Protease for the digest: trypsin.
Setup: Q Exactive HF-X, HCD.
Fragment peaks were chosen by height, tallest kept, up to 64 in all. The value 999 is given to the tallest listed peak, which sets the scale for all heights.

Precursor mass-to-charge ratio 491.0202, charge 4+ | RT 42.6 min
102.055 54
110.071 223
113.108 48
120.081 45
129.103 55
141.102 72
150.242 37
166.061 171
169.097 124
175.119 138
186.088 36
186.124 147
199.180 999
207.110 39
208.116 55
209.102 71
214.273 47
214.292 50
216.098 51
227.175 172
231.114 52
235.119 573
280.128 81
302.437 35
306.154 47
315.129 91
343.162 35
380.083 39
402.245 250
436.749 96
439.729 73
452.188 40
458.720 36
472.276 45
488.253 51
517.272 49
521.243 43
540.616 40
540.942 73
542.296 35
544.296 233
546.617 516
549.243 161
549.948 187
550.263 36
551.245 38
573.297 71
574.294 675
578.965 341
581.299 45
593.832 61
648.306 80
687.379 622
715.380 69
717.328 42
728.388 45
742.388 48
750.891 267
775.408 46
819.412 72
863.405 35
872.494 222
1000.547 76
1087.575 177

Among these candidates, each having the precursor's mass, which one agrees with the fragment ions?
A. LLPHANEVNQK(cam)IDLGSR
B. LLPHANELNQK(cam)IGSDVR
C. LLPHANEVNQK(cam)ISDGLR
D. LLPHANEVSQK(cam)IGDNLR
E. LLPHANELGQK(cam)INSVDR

The answer is D.

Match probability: 90%
Annotation:
175.119  y1
402.245  y3
517.272  y4
574.294  y5
687.379  y6
872.494  y7
436.749  y7^2
1000.547  y8
1087.575  y9
544.296  y9^2
593.832  y10^2
715.380  y12^2
750.891  y13^2
819.412  y14^2
546.617  y14^3
578.965  y15^3
227.175  b2
775.408  b7
199.180  a2
186.088  AN internal
209.102  HA internal
216.098  SQ internal
235.119  PH internal
306.154  PHA internal
315.129  ANE internal
343.162  NEV internal
452.188  HANE internal
549.243  PHANE internal
648.306  PHANEV internal
102.055  E immonium
110.071  H immonium